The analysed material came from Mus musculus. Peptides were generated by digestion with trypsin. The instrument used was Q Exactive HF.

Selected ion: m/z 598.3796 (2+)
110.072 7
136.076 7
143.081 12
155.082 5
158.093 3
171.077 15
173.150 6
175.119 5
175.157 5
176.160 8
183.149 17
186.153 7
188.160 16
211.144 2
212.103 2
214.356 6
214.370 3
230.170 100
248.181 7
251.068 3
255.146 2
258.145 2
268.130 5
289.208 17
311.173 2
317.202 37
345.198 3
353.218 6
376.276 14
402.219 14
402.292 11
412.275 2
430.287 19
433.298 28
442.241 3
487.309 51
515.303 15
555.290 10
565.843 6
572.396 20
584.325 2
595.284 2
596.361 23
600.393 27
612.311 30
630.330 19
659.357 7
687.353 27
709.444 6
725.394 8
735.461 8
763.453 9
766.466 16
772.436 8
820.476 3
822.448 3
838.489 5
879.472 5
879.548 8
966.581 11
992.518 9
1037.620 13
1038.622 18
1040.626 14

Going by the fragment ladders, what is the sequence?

A neutral mass of 1194.745 Da follows from the precursor at m/z 598.3796 with charge 2+.

y series, C-terminal residue first, counted from water plus a proton (19.018):
y1 376.276: +357.258 = K(+229.16)
y2 433.298: +57.022 = G
y3 596.361: +163.063 = Y
y4 709.444: +113.083 = L/I
y5 766.466: +57.022 = G
y6 879.548: +113.082 = L/I
The last y ion falls 316.20 short of MH+, which corresponds to S with the terminal +229.16

Stepping through the b ions from the N-terminus, beginning from a proton (1.007):
b1 317.202: +316.195 = S with the terminal +229.16
b2 430.287: +113.085 = L/I
b3 487.309: +57.022 = G
b4 600.393: +113.084 = L/I
b5 763.453: +163.060 = Y
b6 820.476: +57.023 = G
Remaining mass between the last b ion and MH+ - H2O: 357.27 = K(+229.16)

This spectrum was matched to (tmt)-SLGLYGK(tmt), which has a computed mass of 1194.738 Da. Telling L from I takes more than these masses.

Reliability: confident, 99%
Marked peaks: 230.170 tag ion | 487.309 b3 | 317.202 b1 | 433.298 y2 | 600.393 b4 | 596.361 y3 | 572.396 a4 | 430.287 b2 | 289.208 a1 | 766.466 y5 | 376.276 y1 | 402.292 a2 | 763.453 b5 | 879.548 y6 | 735.461 a5 | 136.076 imm. Y | 709.444 y4 | 820.476 b6 | 412.275 b2-H2O